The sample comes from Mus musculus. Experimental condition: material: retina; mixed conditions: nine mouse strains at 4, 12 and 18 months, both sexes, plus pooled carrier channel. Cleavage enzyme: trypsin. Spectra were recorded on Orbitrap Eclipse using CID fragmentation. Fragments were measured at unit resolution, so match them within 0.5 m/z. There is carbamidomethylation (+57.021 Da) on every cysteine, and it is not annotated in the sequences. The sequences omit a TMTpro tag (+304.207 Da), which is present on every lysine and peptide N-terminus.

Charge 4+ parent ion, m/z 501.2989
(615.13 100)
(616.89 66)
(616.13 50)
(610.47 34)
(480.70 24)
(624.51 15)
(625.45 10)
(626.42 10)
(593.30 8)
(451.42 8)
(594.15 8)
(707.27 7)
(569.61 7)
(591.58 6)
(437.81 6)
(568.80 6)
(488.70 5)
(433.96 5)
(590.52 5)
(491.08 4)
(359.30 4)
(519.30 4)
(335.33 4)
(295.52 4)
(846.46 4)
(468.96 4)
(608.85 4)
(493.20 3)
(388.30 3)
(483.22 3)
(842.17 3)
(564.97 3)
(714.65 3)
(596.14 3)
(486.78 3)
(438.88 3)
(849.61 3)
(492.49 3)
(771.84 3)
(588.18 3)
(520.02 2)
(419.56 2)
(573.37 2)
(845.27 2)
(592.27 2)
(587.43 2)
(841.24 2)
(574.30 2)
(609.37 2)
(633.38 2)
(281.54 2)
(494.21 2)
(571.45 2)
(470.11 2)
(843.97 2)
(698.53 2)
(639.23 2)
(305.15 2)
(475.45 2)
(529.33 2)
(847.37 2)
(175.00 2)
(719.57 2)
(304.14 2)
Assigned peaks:
610.47  b10+++
624.51  y8-H2O++
593.30  b7++
437.81  y5++
519.30  y6++
564.97  b6++
573.37  b2-NH3+
Peptide: REFEVYGPIKR - high
Mods: only the fixed ones
Formula: C80[13C]14H150N20[15N]4O23
Monoisotopic mass: 2001.1657 Da
Intensity explained: 15%
Bonds covered: 4 of 10
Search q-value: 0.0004
Protein match: U1 small nuclear ribonucleoprotein 70 kDa (Snrnp70, Q62376)
Protein positions: 121-131
Measured neutral mass: 2001.166 Da